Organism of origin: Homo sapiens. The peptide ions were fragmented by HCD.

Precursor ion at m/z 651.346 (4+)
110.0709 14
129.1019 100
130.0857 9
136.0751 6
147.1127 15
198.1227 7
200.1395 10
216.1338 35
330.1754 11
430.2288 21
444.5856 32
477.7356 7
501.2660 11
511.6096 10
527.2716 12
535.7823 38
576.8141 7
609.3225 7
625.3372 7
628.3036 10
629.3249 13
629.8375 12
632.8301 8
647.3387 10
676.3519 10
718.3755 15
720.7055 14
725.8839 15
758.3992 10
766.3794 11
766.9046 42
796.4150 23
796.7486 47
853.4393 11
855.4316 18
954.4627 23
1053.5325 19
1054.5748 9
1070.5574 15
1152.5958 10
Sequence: SKNILDRQDPPSVVVTSHQAPGEK (confidence 99%)
Elemental formula: C111H184N34O38; Share of listed intensity explained: 80%; Species: Homo sapiens; Order not fixed by the main ion series: S1-K2, L5-D9, T16-S17, P21-E23
Matched peaks: y1 = 147.1127, y4 = 430.2288, y5 = 501.2660, y6 = 629.3249, y7 = 766.3794, y9 = 954.4627, y9²⁺ = 477.7356, y10 = 1053.5325, y10²⁺ = 527.2716, y11 = 1152.5958, y14²⁺ = 718.3755, y15²⁺ = 766.9046, y15³⁺ = 511.6096, y20³⁺ = 720.7055, y21³⁺ = 758.3992, y22³⁺ = 796.4150, b2 = 216.1338, b3 = 330.1754, b9 = 1070.5574, b9²⁺ = 535.7823, b11²⁺ = 632.8301, b12²⁺ = 676.3519, b13²⁺ = 725.8839, y1-H2O = 129.1019, y1-NH3 = 130.0857, b2-H2O = 198.1227, H immonium = 110.0709, y22³⁺ isotope = 796.7486